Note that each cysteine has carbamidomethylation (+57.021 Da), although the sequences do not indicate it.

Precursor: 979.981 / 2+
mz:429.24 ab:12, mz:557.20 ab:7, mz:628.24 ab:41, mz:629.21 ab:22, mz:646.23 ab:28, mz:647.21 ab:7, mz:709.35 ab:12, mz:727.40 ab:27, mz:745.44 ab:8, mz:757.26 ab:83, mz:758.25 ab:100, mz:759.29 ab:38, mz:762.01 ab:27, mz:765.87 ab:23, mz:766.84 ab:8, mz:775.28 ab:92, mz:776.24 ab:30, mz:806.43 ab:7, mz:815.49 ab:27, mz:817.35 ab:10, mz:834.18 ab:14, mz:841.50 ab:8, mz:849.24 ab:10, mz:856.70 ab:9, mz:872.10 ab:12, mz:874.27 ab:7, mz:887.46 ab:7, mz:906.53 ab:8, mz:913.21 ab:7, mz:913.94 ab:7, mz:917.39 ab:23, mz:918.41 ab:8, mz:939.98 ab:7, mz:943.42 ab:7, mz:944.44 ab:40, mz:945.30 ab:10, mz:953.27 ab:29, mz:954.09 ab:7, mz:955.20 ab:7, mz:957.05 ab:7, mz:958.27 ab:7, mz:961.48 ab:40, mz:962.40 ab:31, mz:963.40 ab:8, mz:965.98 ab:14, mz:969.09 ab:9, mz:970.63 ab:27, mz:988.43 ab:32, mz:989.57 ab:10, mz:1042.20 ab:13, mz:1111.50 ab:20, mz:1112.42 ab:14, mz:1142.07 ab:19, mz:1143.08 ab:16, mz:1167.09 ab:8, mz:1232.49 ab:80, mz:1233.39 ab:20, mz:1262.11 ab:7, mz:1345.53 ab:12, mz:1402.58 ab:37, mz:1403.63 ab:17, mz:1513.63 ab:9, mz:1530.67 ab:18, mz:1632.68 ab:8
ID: DTLVQGLN[+0.9840]EAGDDLEAVAK [favoured]
Assignments: 429.24 is b4, 557.20 is b5, 709.35 is b7-H2O, 727.40 is b7, 745.44 is y7, 765.87 is y15^2+, 806.43 is y16-H2O^2+, 815.49 is y16^2+, 872.10 is y17^2+, 917.39 is y9, 918.41 is y9 isotope, 943.42 is a9, 988.43 is y10, 989.57 is y10 isotope, 1232.49 is y12, 1233.39 is y12 isotope, 1345.53 is y13, 1402.58 is y14, 1403.63 is y14 isotope, 1513.63 is y15-NH3, 1530.67 is y15

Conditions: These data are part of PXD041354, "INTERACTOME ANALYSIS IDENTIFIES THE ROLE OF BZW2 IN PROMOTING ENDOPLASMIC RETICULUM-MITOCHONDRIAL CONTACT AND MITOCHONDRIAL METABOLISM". Material from Homo sapiens was analysed. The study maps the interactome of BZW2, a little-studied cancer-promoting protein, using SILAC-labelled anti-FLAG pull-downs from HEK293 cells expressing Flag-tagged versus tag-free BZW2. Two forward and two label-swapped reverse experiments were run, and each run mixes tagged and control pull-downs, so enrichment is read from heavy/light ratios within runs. The sample: strain: HEK293; material: cells; genotype: stable BZW2 expression; extract: anti-FLAG immunoprecipitation. Digest: trypsin. The fragmentation method was CID, and the measurements were made on Orbitrap Fusion. MS2 resolution: low (0.5 m/z tolerance).